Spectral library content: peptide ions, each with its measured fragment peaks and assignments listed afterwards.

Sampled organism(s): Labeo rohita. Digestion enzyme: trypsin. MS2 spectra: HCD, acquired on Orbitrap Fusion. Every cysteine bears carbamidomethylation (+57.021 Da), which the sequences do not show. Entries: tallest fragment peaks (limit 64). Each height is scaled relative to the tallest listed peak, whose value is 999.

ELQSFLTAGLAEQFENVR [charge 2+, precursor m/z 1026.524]
101.070 150 imm(Q)
120.080 194 imm(F)
136.075 123
147.111 72
173.090 95 internal TA
173.458 95
173.476 893
175.117 237 y1
187.142 112
197.127 163
198.086 150 internal QS-H2O
215.138 148 a2
216.096 99 internal QS
225.123 88 b2-H2O
230.112 213 internal TAG
242.147 150 internal LQ
243.131 86 b2
247.138 140
318.178 108
330.178 68
346.137 82
353.180 224 b3-H2O
371.193 113 b3
422.199 251
431.224 93
440.210 231 b4-H2O
458.230 122
459.220 202
476.239 97
477.233 71
517.275 71
542.262 85
560.276 110
569.269 167
587.281 151 b5-H2O
605.287 108 b5
664.335 152 y5
688.317 74
700.354 100 b6-H2O
730.367 76
792.391 186 y6
801.400 81 b7-H2O
904.391 68
921.434 322 y7
929.475 92 b9-H2O
930.451 72 b9-NH3
944.496 82
992.473 612 y8
1017.490 90
1105.555 243 y9
1162.573 999 y10
1233.609 680 y11
1245.662 116
1258.656 79
1316.696 102
1334.654 928 y12
1342.645 73
1410.679 74
1431.718 71
1447.735 536 y13
1503.204 70
1595.802 176
1681.823 80 y15
1682.839 223
Confidence in the match: 0.99

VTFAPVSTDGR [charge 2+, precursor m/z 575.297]
120.079 330 imm(F)
127.085 31
128.106 39
129.101 107
136.075 55
143.116 54
147.111 46
169.132 80 internal PV-CO
171.147 50
173.127 170 a2
173.462 180
173.481 371
175.117 138 y1
183.111 142 b2-H2O
185.163 151
191.116 58
197.128 45 internal PV
200.139 34
201.121 142 b2
213.157 81
221.126 54 internal TF-CO
228.132 71
232.138 162 y2
235.105 37
249.120 54 internal TF
285.157 33
320.158 42 internal TFA
330.178 342 b3-H2O
337.183 34
345.209 38
348.189 72 b3
366.184 256 y7^2
401.704 34 y8^2
403.231 31
419.224 45 b4
432.211 74
432.714 80
474.262 110
485.278 36
531.350 63
535.242 160 y5
565.326 40
603.304 114
633.295 31
634.307 76 y6
659.386 30
676.357 33
731.362 999 y7
766.366 103
772.461 45
802.399 204 y8
863.424 63
864.422 75
920.438 174
921.443 178
934.462 32
935.462 110
936.452 86
949.465 294 y9
1017.453 48
1018.451 59
1034.487 58
1035.484 103
1050.517 51 y10
Confidence in the match: 0.99